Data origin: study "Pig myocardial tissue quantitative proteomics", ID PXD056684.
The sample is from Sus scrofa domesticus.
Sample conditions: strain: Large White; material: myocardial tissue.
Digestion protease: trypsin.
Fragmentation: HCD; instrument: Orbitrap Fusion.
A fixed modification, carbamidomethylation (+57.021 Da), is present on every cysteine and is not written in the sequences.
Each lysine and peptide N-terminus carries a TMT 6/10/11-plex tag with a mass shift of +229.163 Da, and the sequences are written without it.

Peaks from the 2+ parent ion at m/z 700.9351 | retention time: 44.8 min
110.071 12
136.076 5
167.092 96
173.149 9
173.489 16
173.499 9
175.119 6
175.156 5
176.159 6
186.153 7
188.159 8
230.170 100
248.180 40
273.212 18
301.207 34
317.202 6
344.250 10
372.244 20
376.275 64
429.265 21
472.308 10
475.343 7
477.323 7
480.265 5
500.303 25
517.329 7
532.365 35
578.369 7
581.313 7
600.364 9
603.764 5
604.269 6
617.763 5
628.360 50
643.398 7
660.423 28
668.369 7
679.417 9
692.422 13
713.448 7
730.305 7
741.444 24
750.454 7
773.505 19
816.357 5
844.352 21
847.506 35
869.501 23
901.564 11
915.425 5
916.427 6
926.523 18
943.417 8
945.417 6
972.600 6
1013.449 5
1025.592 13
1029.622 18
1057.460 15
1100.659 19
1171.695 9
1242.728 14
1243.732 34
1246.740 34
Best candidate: AAGAQIQGVK
Reliability: firm, 99%
Precursor error: +0.3 ppm
Share of listed intensity explained: 55%
Cleavages seen: 9 of 9
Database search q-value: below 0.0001
Ions assigned: 230.170 (tag ion) | 376.275 (y1) | 628.360 (b5) | 532.365 (y3) | 301.207 (b1) | 660.423 (y4) | 500.303 (b4) | 741.444 (b6) | 869.501 (b7) | 429.265 (b3) | 372.244 (b2) | 1100.659 (y9) | 773.505 (y5) | 1029.622 (y8) | 273.212 (a1) | 926.523 (b8) | 1025.592 (b9) | 692.422 (precursor-NH3^2) | 901.564 (y6) | 472.308 (a4) | 344.250 (a2) | 600.364 (a5) | 643.398 (y4-NH3) | 713.448 (a6) | 475.343 (y2) | 972.600 (y7)